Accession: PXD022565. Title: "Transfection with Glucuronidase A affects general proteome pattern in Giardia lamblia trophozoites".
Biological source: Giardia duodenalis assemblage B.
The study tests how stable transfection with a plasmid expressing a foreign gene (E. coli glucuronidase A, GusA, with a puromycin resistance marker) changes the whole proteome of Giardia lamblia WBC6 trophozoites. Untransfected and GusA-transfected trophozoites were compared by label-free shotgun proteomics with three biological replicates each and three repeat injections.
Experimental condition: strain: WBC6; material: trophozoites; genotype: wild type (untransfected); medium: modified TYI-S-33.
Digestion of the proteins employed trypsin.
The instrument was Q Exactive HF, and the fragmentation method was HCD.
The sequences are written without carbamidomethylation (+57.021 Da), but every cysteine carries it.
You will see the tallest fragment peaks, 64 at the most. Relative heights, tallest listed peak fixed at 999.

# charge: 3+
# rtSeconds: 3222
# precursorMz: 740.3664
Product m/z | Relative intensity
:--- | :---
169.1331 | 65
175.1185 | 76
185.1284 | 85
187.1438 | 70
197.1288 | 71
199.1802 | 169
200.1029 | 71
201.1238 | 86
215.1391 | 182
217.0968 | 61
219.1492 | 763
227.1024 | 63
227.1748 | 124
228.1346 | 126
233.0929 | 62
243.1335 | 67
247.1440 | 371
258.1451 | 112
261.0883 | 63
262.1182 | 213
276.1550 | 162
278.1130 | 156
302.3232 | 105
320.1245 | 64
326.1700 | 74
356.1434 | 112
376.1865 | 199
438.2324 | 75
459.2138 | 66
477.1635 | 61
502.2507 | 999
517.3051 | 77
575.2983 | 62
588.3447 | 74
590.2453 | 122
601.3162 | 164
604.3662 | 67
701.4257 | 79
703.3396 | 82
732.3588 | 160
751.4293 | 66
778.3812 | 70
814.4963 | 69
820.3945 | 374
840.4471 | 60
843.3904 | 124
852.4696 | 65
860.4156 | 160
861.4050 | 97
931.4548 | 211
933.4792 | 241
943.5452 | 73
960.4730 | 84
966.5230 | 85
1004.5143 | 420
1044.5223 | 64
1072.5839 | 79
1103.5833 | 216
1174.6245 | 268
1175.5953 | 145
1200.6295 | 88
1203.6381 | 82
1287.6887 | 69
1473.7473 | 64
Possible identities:
1) ITDEMITGVSGALAQMVPEEK [confident, 99%]
Explained intensity: 35%
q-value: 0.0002
Measured neutral mass: 2218.077 Da
Residues whose order the peaks leave open: I1-T2, D3-E4, T7-G8, S10-A12, P18-E19, E20-K21
Fragment annotation:
* 187.1438 = a2
* 197.1288 = b2-H2O
* 215.1391 = b2
* 258.1451 = y2-H2O
* 276.1550 = y2
* 326.1700 = internal VPE
* 356.1434 = internal PEE
* 459.2138 = b4
* 477.1635 = internal TDEM
* 502.2507 = y4
* 590.2453 = b5
* 601.3162 = y5
* 703.3396 = b6
* 732.3588 = y6
* 843.3904 = b8-H2O
* 860.4156 = y7
* 861.4050 = b8
* 931.4548 = y8
* 960.4730 = b9
* 1044.5223 = y9